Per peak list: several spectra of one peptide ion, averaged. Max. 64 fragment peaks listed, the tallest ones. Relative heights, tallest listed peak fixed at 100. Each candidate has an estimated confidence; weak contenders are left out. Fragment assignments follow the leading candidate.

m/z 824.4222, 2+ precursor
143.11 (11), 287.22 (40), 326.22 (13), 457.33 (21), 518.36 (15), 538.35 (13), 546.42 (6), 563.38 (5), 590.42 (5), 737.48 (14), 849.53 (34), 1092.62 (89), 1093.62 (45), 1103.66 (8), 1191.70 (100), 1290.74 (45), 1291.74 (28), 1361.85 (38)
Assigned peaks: 287.22 (b3+), 457.33 (b5+), 518.36 (y4+), 538.35 (b6-H2O+), 849.53 (y7+), 1092.62 (y9+), 1093.62 (y9+ isotope), 1191.70 (y10+), 1290.74 (y11+), 1291.74 (y11+ isotope), 1361.85 (y12+)
Best hit: NTAAVVNELSMEITR, good, 90%
PTMs: none; Explained intensity: 88%; Cleavages seen: 6 of 14

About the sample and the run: Species of origin: Zea mays. Ions fragmented via HCD. Expect fragment mass errors of up to 0.5 m/z.